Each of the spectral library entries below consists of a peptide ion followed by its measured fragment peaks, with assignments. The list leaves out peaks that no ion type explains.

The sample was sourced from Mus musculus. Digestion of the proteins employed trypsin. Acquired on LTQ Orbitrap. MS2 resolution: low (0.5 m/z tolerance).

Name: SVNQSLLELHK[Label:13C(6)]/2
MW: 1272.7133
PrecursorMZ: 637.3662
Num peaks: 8
429.17 277 b4
532.36 245 y4
611.07 134 b6-H2O
627.18 462 y5-H2O
628.04 999 prec-H2O++
758.50 182 y6
845.24 496 y7
1121.42 289 b10
Confidence: confident

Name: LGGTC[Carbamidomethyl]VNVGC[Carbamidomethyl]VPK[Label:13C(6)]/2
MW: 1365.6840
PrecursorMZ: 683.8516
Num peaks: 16
250.27 390 y2
471.28 83 b5-H2O
509.26 29 y4
566.26 375 y5
570.07 141 b6-H2O or y10++
665.44 250 y6
666.32 91 y6 iso1
674.83 425 prec-H2O++
779.24 332 y7
783.27 123 b8-H2O
801.19 78 b8
878.33 165 y8
1038.38 96 y9
1039.44 36 y9 iso1
1117.22 999 b11
1118.15 76 b11 iso1
Confidence: confident

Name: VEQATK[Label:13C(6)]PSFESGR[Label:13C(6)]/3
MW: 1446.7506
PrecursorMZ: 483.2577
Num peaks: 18
201.12 67 a2
229.06 130 b2
325.26 26 y3
357.14 37 b3
393.36 152 y7++
401.52 173 y11-H2O+++ or y11-NH3+++
407.30 155 y11+++
428.26 22 b4
454.14 53 y4
510.74 107 y9++
529.27 26 b5
546.47 332 y10++
601.32 201 y5
610.34 999 y11++
663.39 30 b6
664.37 11 b6 iso1
675.04 78 y12++
785.49 58 y7
Confidence: confident

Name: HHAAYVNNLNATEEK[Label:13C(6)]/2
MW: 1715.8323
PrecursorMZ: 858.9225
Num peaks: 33
275.18 195 b2
328.13 191 b3-H2O
417.23 36 b4
512.36 45 y4
552.23 29 a5
580.35 90 b5
583.41 48 y5
679.39 163 b6
697.41 92 y6
781.74 128 y14-H2O++
783.00 159 b14++
790.39 743 y14++
810.59 40 y7
850.14 421 prec-H2O++
924.43 73 y8
1038.62 191 y9
1039.56 29 y9 iso1
1134.58 68 b10
1137.53 236 y10
1205.67 87 b11
1300.58 262 y11
1301.66 29 y11 iso1
1306.58 50 b12
1354.68 28 y12-NH3
1371.67 451 y12
1372.76 80 y12 iso1
1418.72 27 b13-NH3
1424.75 36 y13-H2O
1425.78 78 y13-NH3
1435.59 127 b13
1442.73 999 y13
1443.81 142 y13 iso1
1564.76 35 b14
Confidence: confident